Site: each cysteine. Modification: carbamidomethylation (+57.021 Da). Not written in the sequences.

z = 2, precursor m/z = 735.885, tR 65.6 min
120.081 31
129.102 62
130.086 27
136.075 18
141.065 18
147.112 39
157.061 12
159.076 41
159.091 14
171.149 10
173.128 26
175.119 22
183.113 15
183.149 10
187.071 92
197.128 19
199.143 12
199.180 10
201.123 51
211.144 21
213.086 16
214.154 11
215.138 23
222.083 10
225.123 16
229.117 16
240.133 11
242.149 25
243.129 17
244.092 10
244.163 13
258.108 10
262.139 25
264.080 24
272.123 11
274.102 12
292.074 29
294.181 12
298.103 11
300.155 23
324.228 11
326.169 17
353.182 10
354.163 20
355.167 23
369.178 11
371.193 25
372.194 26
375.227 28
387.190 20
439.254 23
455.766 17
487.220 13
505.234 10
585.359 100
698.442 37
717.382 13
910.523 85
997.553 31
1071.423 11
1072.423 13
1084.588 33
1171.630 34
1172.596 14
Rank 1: GELSSSPDLPLLDK, 99%
Mods: none | Chemical formula: C64H107N15O24 | Stretches of unproven order: G1-E2, P7-D8, P10-L11
Peak identities:
585.359 → y5
187.071 → b2
910.523 → y8
129.102 → y1-H2O
201.123 → int(LS)
159.076 → a2
147.112 → y1
698.442 → y6
1171.630 → y11
1084.588 → y10
997.553 → y9
375.227 → y3
130.086 → y1-NH3
173.128 → int(LS-CO)
262.139 → y2
300.155 → b3
439.254 → int(DLPL)
211.144 → int(LP)
387.190 → b4
455.766 → y8++
326.169 → int(PDL)
213.086 → int(PD)
229.117 → int(DL)
183.113 → int(LS-H2O)
324.228 → int(LPL)
369.178 → b4-H2O
272.123 → int(SSP)
183.149 → int(LP-CO)

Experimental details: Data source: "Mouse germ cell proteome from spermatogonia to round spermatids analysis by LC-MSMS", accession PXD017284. organism=Mus musculus. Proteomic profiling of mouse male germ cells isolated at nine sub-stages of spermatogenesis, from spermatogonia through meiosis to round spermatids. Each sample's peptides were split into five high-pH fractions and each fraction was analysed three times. Conditions of this sample: material: male germ cells; time: round spermatids; fraction: fraction 1. The proteins were cleaved with trypsin. For these measurements the instrument was Q Exactive HF and fragmentation was done by HCD.